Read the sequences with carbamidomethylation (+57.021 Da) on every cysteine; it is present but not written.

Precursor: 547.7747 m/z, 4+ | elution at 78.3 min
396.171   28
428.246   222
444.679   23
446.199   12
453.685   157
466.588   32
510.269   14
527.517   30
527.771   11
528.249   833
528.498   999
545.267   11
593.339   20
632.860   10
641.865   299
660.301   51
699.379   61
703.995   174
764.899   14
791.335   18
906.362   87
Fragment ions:
593.339,y12^2
641.865,y13^2 +P
428.246,y13^3
699.379,y14^2 +D
466.588,y14^3
764.899,y15^2 +M
510.269,y15^3
446.199,b4
545.267,b5 +V
660.301,b6 +D
791.335,b7 +M
396.171,b7^2
906.362,b8 +D
453.685,b8^2
632.860,y13-18^2
444.679,b8-18^2
Candidate: SRSDVDMDPGSATAVLGPTRR
P(correct): 0.90
Also possible: nothing close
Mods: none
Molecular formula: C88H150N30O33S
Measured neutral mass: 2187.070 Da
Order not shown by the fragments: S1-D4, G10-R21

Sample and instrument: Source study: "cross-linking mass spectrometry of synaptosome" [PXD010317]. The sample analysed here came from Mus musculus. Sample conditions: run type: fraction series; strain: C57BL/6; material: hippocampus; extract: synaptosome fraction; treatment: DSSO cross-linking; fraction: SCX fraction 18. Proteins were proteolysed with trypsin. Spectra were recorded on LTQ Orbitrap Elite using CID fragmentation.